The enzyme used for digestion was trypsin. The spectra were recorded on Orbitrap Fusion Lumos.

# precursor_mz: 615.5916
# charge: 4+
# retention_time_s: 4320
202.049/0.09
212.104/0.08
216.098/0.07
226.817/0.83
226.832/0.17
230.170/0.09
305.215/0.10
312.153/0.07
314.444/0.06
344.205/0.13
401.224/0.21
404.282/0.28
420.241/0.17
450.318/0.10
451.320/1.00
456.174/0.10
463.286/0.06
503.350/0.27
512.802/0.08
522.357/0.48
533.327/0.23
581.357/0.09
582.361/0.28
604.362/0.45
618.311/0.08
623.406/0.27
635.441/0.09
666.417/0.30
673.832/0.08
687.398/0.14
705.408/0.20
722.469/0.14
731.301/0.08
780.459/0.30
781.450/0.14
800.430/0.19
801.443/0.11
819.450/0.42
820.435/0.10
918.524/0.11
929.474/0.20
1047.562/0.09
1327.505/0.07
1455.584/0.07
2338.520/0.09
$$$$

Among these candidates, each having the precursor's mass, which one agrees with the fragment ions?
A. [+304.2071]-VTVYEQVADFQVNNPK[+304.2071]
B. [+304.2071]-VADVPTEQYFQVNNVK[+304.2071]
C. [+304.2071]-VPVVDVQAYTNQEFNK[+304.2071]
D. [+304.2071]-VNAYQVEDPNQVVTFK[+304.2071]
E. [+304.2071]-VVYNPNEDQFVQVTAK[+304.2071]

E, peptide [+304.2071]-VVYNPNEDQFVQVTAK[+304.2071]. Matched b and y ion counts: 2 for A, 2 for B, 2 for C, 2 for D and 8 for E.

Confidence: 0.99
Ions assigned:
m/z 451.320: y1
m/z 522.357: y2
m/z 666.417: b3
m/z 780.459: b4
m/z 404.282: b1
m/z 623.406: y3
m/z 503.350: b2
m/z 722.469: y4
m/z 456.174: int. PNED
m/z 305.215: whole tag
m/z 731.301: int. PNEDQF